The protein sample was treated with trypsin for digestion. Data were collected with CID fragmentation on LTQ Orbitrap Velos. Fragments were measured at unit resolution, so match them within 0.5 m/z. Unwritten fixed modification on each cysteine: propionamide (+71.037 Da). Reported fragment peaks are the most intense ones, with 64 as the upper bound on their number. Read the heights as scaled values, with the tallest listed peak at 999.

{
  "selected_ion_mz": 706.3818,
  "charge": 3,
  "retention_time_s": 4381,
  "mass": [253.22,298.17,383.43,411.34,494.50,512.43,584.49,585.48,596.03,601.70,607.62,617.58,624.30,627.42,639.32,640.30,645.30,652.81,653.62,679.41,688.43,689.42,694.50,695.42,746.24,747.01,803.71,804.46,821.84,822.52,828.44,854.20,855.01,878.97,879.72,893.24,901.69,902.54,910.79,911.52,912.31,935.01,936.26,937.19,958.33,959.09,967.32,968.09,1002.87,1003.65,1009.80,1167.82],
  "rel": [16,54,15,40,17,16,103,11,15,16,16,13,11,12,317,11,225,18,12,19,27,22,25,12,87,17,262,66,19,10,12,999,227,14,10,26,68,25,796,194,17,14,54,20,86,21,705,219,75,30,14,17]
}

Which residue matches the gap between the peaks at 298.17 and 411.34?
The difference is 113.17, which corresponds to leucine or isoleucine (L/I), residue mass 113.08.

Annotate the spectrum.
746.24: y13++, 803.71: y14++ +D, 854.20: y15++ +T, 910.79: y16++ +L, 967.32: y17++ +I, 645.30: y17+++, 1002.87: y18++ +A, 298.17: b3 +LAI, 411.34: b4 +L, 694.50: y6-NH3, 901.69: y16-H2O++, 639.32: y17-H2O+++, 958.33: y17-H2O++ or y17-NH3++, 695.42: y6-NH3 M+1

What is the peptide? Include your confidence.
* LAILTDADAVM(ox)IYHLINSK (secure, 98%)

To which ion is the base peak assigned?
Peak at m/z 854.20, assigned y15++: the last 15 residues (TDADAVMIYHLINSK), charge 2+.

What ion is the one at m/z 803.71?
The ion y14++ gives the peak at m/z 803.71; it corresponds to the last 14 residues (DADAVMIYHLINSK), charge 2+.